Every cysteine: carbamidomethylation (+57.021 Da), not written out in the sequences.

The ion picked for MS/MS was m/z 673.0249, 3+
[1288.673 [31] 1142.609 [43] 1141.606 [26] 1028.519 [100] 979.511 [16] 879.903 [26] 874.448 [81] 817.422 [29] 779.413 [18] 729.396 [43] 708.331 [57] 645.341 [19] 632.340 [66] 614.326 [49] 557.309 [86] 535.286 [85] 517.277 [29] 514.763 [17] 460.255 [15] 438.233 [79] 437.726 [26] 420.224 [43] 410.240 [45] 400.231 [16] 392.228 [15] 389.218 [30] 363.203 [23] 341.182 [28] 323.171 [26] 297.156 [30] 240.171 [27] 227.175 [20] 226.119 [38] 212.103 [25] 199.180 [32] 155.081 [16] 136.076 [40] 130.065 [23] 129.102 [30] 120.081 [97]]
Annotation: 120.081 imm F, 136.076 imm Y, 155.081 internal GP, 212.103 internal GPG, 226.119 y2-H2O, 323.171 y3-H2O, 341.182 y3, 363.203 internal PPPA, 389.218 b4, 420.224 y4-H2O, 438.233 y4, 460.255 internal PPPPA, 517.277 internal PPPPQ, 535.286 y5, 557.309 b6, 614.326 internal PPPPPQ, 632.340 y6, 729.396 y7, 817.422 b8, 874.448 b9, 1028.519 b11, 1141.606 b12, 1288.673 b13
Best hit: PPPPPAPYGPGIFPPPPPQP
ID confidence: firm, 99%
Modifications: none
Error: +1.0 ppm
Share of listed intensity explained: 70%
Bond coverage: 11 of 19
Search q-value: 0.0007
Specificity: one end was not made by the enzyme
Order not fixed by the main ion series: P5-A6, P7-Y8, P10-G11, P18-P20

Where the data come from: The sample: organism: human gut microbiota; material: fecal microbes (stool). Enzyme: trypsin. Acquisition: HCD on Orbitrap Fusion.